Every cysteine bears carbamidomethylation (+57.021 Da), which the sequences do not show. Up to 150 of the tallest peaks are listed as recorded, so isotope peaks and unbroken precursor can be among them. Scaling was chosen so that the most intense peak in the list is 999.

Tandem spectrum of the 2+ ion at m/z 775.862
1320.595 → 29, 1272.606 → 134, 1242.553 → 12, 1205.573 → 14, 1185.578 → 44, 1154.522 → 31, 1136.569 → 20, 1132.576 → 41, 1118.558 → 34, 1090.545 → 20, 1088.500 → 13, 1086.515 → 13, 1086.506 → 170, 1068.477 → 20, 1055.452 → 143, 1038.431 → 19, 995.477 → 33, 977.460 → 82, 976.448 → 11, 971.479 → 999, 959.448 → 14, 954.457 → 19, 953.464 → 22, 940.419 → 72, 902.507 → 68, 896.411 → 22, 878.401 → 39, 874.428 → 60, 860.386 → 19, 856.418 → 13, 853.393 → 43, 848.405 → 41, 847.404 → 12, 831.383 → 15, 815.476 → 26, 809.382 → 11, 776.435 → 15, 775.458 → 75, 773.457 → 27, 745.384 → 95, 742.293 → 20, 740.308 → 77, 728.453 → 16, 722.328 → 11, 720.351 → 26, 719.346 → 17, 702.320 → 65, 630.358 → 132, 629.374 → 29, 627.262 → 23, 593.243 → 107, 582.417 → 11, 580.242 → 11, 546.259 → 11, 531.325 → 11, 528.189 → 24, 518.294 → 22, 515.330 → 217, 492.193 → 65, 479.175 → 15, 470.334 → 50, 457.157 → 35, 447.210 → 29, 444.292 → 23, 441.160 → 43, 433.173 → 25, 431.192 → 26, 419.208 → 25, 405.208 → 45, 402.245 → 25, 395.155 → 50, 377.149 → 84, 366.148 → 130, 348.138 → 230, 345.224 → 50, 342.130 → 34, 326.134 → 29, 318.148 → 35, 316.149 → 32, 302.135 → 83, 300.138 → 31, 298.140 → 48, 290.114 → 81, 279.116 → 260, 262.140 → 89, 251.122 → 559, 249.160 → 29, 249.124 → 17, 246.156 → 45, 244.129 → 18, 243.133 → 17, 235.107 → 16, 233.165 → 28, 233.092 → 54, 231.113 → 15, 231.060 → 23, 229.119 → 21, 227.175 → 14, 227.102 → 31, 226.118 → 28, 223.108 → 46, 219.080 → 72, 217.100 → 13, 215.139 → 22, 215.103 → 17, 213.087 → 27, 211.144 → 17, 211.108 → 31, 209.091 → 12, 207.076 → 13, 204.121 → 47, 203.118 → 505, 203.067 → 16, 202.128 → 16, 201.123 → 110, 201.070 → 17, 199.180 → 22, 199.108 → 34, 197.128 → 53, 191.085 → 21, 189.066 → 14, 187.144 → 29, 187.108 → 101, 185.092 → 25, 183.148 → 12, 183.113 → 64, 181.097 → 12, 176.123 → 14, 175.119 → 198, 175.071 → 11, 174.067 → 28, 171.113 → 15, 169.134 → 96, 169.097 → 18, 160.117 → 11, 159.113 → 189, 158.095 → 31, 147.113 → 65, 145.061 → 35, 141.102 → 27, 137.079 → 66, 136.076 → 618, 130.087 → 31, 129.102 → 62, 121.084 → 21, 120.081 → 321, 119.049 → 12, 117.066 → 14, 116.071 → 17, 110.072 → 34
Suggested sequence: FMSVDPEDDAVVAR [0.99]
Modified residues: none
Chemical formula: C66H103N17O24S
Calculated mass: 1549.7083 Da
Intensity explained: 51%
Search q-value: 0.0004
Precursor neutral mass: 1549.709 Da
Order not shown by the fragments: F1-M2
Assigned peaks:
y9	971.479
a2	251.122
Imm-F	120.081
b2	279.116
b3-H2O	348.138
y5	515.330
y1	175.119
int SV-CO	159.113
y10	1086.506
y12	1272.606
y6	630.358
b3	366.148
int SV	187.108
y7	745.384
int SVD	302.135
int MS	219.080
y8	874.428
y3	345.224
y2	246.156
y11	1185.578
int MSV	318.148
int DPED	457.157
int DPE	342.130
int PE-CO	199.108
int PE	227.102
int MSV-H2O	300.138
y1-NH3	158.095
b4-H2O	447.210
int DP	213.087
int DP-CO	185.092
int MSVD	433.173
int PEDDAV	627.262
int DD	231.060
y4	444.292
y9-H2O	953.464
Imm-F isotope	121.084
int MS-CO	191.085
int SV-H2O	169.097
int VD	215.103
int MS-H2O	201.070
int DD-CO	203.067
int AV	171.113
y1 isotope	176.123
y8-H2O	856.418
int PE-H2O	209.091
int SV-CO isotope	160.117
b5	580.242

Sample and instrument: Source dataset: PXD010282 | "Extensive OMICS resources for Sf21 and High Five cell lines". The study's record names Spodoptera frugiperda and Trichoplusia ni. Experimental condition: strain: Sf21; material: cells; extract: tryptic peptides, high pH reversed-phase prefractionated; method: MaxQuant Andromeda peak list, HCD FTMS. The protease here was trypsin. Charge deconvolution was applied to those fragments whose charge was readable.